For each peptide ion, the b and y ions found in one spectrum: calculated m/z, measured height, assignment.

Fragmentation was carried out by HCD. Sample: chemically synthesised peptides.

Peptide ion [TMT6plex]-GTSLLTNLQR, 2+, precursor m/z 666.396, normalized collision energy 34
1. 175.119|999 (y1)
2. 287.192|250 (b1)
3. 388.239|250 (b2)
4. 475.271|250 (b3)
5. 588.355|624 (b4)
6. 631.352|250 (y5)
7. 701.440|624 (b5)
8. 744.436|250 (y6)
9. 802.487|375 (b6)
10. 916.530|500 (b7)
11. 944.552|125 (y8)
12. 1029.614|250 (b8)
13. 1157.673|125 (b9)

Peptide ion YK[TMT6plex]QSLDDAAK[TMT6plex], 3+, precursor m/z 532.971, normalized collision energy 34
1. 325.197|150 (b3++)
2. 368.713|170 (b4++)
3. 376.276|689 (y1)
4. 425.255|30 (b5++)
5. 447.313|999 (y2)
6. 482.769|90 (b6++)
7. 518.350|549 (y3)
8. 521.328|679 (b2)
9. 540.282|60 (b7++)
10. 575.801|40 (b8++)
11. 633.377|559 (y4)
12. 649.387|190 (b3)
13. 717.422|30 (y9++)
14. 736.419|190 (b4)
15. 748.404|899 (y5)
16. 861.488|140 (y6)
17. 948.520|70 (y7)
18. 964.530|30 (b6)

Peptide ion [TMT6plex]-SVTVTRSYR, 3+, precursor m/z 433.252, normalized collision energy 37
1. 175.119|460 (y1)
2. 291.161|30 (y4++)
3. 317.202|290 (b1)
4. 338.182|90 (y2)
5. 341.685|40 (y5++)
6. 391.219|60 (y6++)
7. 416.271|819 (b2)
8. 425.214|440 (y3)
9. 437.271|130 (b6++)
10. 441.743|110 (y7++)
11. 480.787|60 (b7++)
12. 491.277|140 (y8++)
13. 517.318|999 (b3)
14. 562.319|170 (b8++)
15. 616.387|190 (b4)
16. 682.363|50 (y5)
17. 717.434|50 (b5)
18. 781.432|40 (y6)
19. 882.479|40 (y7)

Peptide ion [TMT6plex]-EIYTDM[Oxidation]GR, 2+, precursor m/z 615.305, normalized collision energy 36
1. 175.119|120 (y1)
2. 232.140|70 (y2)
3. 359.213|270 (b1)
4. 379.176|140 (y3)
5. 472.297|220 (b2)
6. 635.360|200 (b3)
7. 736.408|110 (b4)
8. 758.314|30 (y6)
9. 851.435|999 (b5)
10. 871.398|30 (y7)
11. 998.470|20 (b6)

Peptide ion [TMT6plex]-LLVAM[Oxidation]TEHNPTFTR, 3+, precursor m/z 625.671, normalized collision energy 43
1. 175.119|400 (y1)
2. 276.167|100 (y2)
3. 311.171|30 (y5++)
4. 343.254|629 (b1)
5. 423.235|100 (y3)
6. 436.722|40 (y7++)
7. 456.338|999 (b2)
8. 524.283|100 (y4)
9. 555.407|889 (b3)
10. 621.336|999 (y5)
11. 626.444|809 (b4)
12. 735.378|340 (y6)
13. 773.479|50 (b5)
14. 872.437|140 (y7)
15. 874.527|30 (b6)
16. 1001.480|50 (y8)
17. 1003.570|30 (b7)
18. 1102.528|40 (y9)

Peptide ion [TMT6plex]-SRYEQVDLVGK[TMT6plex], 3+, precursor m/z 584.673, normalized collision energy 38
1. 237.155|60 (b2++)
2. 266.686|10 (y3++)
3. 317.202|10 (b1)
4. 376.276|100 (y1)
5. 383.208|170 (b4++)
6. 433.297|829 (y2)
7. 447.238|150 (b5++)
8. 496.772|60 (b6++)
9. 532.366|400 (y3)
10. 554.285|999 (b7++)
11. 610.827|170 (b8++)
12. 645.450|290 (y4)
13. 660.361|50 (b9++)
14. 760.477|140 (y5)
15. 765.409|30 (b4)
16. 859.545|30 (y6)
17. 893.468|30 (b5)
18. 987.604|10 (y7)
19. 1107.563|80 (b7)
20. 1220.647|30 (b8)
21. 1319.716|20 (b9)